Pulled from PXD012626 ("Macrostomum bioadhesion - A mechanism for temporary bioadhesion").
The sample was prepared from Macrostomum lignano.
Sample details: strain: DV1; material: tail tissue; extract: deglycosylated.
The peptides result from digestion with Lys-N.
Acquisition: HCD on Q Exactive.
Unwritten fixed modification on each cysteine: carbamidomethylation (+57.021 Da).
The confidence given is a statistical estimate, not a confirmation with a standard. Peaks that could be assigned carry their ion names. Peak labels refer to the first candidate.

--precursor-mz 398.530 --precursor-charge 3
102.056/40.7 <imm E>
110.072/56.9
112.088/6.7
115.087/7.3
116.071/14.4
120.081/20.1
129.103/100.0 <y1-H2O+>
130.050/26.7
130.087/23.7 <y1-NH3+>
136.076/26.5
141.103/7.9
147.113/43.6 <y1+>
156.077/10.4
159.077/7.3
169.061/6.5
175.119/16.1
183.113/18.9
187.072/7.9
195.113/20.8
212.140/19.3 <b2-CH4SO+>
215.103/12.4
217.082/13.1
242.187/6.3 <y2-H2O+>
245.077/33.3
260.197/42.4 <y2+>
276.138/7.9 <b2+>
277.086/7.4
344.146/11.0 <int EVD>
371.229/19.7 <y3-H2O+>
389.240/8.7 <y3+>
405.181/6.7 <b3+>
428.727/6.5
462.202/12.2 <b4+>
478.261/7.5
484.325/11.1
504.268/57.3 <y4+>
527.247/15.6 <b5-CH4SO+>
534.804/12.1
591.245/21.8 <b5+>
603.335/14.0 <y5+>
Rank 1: KM[Oxidation]EGEVDELK (0.99)
PTMs: oxidation on M2 | Intensity explained: 56% | Cleavages seen: 8 of 9